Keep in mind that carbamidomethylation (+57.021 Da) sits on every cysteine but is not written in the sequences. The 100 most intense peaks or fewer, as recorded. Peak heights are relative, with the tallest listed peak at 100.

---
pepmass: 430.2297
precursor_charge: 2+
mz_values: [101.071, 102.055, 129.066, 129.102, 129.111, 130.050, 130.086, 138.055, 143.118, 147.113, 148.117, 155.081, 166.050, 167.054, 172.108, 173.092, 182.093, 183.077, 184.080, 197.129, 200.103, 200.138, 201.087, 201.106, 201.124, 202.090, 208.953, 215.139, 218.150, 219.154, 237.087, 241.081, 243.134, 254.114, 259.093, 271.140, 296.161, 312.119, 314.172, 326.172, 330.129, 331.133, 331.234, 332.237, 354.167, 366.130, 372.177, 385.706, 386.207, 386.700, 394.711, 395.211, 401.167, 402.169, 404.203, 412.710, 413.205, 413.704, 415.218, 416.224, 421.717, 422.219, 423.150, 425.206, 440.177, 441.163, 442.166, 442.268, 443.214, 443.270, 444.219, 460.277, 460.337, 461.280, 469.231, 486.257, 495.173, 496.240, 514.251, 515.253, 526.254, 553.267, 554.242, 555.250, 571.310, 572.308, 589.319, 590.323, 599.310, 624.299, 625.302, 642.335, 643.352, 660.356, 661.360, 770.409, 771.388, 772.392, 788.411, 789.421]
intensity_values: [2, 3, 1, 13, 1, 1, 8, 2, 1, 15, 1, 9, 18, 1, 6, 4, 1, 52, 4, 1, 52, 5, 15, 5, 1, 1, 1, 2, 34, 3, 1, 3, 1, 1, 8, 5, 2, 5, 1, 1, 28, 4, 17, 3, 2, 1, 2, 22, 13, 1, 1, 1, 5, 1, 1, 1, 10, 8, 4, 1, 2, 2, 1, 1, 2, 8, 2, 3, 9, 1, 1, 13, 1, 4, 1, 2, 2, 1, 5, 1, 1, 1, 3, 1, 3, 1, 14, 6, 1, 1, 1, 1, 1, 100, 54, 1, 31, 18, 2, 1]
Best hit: AQAEEIAK
Probability correct: 99%
PTMs: none; Chemical formula: C36H62N10O14; Error: +0.2 ppm; Intensity explained: 85%; Bond coverage: 7 of 7; From protein: Large ribosomal subunit protein uL11 (rplK, Q2SU15); Taxon: Burkholderia thailandensis; Neutral mass: 858.445 Da; Residues whose order the peaks leave open: none
Interpreted peaks: 101.071 is imm. Q, 102.055 is imm. E, 129.102 is y1-H2O, 130.086 is y1-NH3, 147.113 is y1, 148.117 is y1 iso1, 172.108 is a2, 173.092 is int. AE-CO, 182.093 is b2-H2O, 183.077 is b2-NH3, 184.080 is b2-NH3 iso1, 200.103 is b2, 200.138 is y2-H2O, 201.087 is int. AE, 201.106 is b2 iso1, 201.124 is y2-NH3, 202.090 is int. AE iso1, 215.139 is int. EI-CO, 218.150 is y2, 219.154 is y2 iso1, 241.081 is int. EE-H2O, 243.134 is int. EI, 254.114 is b3-NH3, 259.093 is int. EE, 271.140 is b3, 296.161 is int. EIA-H2O, 312.119 is int. AEE-H2O, 314.172 is int. EIA, 330.129 is int. AEE, 331.133 is int. AEE iso1, 331.234 is y3, 332.237 is y3 iso1, 354.167 is int. EEI-H2O, 372.177 is int. EEI, 385.706 is y7-H2O++, 386.207 is y7-H2O++ iso1, 394.711 is y7++, 395.211 is y7++ iso1, 421.717 is precursor-NH3++, 422.219 is precursor-NH3++ iso1, 442.268 is y4-H2O, 443.214 is int. AEEI, 443.270 is y4-H2O iso1, 444.219 is int. AEEI iso1, 460.277 is y4, 461.280 is y4 iso1, 571.310 is y5-H2O, 572.308 is y5-H2O iso1, 589.319 is y5, 590.323 is y5 iso1, 624.299 is b6-H2O, 660.356 is y6, 661.360 is y6 iso1, 770.409 is y7-H2O, 771.388 is y7-NH3, 772.392 is y7-NH3 iso1, 788.411 is y7, 789.421 is y7 iso1

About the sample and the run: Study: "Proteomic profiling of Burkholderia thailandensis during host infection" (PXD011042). Species listed for the study: Homo sapiens and Burkholderia thailandensis. The sample: extract: total lysate (input); fraction: gel band 9. Proteolysis was carried out with trypsin. Source instrument: Q Exactive.